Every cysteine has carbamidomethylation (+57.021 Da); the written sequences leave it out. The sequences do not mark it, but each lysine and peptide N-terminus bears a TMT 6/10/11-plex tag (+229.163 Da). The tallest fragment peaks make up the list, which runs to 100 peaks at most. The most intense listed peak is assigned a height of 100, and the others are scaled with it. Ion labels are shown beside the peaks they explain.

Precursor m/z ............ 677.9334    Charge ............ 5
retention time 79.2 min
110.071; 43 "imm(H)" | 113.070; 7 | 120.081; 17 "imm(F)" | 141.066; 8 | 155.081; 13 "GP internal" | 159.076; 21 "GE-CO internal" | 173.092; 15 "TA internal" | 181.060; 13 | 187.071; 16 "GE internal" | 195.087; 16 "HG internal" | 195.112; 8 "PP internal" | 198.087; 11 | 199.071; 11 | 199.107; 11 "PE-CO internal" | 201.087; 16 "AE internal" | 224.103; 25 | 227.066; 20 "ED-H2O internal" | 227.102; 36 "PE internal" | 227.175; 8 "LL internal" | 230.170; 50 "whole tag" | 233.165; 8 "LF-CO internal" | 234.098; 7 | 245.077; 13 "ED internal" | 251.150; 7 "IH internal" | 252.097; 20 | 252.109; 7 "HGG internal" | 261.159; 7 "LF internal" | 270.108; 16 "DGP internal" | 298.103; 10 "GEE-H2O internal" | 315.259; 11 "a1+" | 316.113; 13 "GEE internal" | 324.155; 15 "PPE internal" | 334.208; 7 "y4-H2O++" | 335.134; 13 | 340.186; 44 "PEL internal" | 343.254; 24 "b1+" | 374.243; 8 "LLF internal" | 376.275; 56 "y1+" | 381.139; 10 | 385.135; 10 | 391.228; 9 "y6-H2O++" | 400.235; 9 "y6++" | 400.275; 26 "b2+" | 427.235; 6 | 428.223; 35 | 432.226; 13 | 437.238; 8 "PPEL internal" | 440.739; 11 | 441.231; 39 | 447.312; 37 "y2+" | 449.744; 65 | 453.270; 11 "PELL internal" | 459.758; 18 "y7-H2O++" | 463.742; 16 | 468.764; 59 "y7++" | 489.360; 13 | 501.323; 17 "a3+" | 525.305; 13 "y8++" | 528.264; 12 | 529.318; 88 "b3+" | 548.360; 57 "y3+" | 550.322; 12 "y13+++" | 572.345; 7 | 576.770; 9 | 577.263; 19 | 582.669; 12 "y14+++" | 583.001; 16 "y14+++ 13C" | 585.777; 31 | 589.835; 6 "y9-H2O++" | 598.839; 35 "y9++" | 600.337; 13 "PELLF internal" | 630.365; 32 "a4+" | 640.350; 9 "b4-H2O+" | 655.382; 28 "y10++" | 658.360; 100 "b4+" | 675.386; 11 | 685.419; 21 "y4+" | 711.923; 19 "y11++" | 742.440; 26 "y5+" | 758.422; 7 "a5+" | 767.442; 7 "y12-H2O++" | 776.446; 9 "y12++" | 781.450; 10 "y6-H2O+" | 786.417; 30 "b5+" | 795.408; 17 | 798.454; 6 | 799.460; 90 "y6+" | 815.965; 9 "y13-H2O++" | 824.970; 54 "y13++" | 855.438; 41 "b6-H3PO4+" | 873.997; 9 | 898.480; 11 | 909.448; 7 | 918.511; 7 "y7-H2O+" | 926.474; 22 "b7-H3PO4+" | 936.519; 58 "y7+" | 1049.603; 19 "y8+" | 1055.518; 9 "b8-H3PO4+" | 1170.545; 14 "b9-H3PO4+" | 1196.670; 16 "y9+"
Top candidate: IGEEQS(ph)AEDAEDGPPELLFIHGGHTAK - 0.99
PTMs: phosphorylation on S6; Monoisotopic mass: 3384.6281 Da; Precursor error: +0.7 ppm; Bond coverage: 19 of 26; Observed mass: 3384.631 Da

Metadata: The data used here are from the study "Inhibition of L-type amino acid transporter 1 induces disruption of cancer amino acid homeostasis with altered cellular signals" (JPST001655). Sample origin: Homo sapiens. Sample details: material: biliary tract cancer cells; strain: KKU-213; time: 30 min; extract: Fe(III)-IMAC phosphopeptide enrichment. The peptides result from digestion with trypsin. These spectra were measured on Q Exactive.